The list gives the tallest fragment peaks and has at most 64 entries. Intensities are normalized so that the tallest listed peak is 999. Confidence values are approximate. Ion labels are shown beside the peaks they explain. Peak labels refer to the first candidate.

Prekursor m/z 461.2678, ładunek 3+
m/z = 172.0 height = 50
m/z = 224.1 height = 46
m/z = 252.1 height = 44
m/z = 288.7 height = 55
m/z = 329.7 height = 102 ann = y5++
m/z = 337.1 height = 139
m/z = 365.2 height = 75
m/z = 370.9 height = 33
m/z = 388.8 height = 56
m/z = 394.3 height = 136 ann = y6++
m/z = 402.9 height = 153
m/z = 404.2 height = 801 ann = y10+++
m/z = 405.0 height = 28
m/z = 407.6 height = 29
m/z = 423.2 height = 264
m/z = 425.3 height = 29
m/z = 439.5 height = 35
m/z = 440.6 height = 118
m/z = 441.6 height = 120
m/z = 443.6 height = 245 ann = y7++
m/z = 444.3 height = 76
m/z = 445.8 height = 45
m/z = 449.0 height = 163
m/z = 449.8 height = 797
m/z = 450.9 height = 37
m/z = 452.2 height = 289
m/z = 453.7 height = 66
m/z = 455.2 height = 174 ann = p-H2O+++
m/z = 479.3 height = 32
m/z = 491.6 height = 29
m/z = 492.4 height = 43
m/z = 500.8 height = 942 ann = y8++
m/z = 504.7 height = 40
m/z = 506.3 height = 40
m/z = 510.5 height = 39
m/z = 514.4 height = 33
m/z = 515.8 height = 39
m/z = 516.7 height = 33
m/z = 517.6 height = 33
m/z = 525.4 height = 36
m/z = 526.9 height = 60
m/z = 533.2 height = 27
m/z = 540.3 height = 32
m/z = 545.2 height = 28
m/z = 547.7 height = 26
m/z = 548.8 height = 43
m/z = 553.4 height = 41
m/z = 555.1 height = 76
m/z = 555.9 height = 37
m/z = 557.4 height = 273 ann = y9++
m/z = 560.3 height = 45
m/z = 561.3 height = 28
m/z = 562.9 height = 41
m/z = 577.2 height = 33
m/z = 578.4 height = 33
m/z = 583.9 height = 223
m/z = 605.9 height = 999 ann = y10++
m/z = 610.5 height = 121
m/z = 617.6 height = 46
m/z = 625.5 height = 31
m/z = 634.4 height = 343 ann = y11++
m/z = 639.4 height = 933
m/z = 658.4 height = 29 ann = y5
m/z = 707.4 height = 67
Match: NGPINVELELKR
ID confidence: very high, 99%
Alternatives: none found
Modifications: none | Calculated monoisotopic mass: 1380.7725 Da | Error: +6.5 ppm | Share of listed intensity explained: 44% | Protein match: Chaperone protein DnaK (dnaK, Q4AAR4) | Protein's organism: Mesomycoplasma hyopneumoniae | Observed mass: 1380.782 Da

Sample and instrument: Organisms in this study: Mesomycoplasma hyopneumoniae J and Mesomycoplasma hyopneumoniae 7448. The study compares proteome responses to heat and oxidative stress between a pathogenic (7448) and a non-pathogenic (J) strain of Mycoplasma hyopneumoniae. Cultures of each strain were grown under control or stress conditions, with biological replicates each analysed twice by LC-MS/MS. Sample conditions: strain: 7448; treatment: control (no stress). Protein digestion was performed with trypsin. Acquired on LTQ Orbitrap Elite with CID. Expect fragment mass errors of up to 0.5 m/z.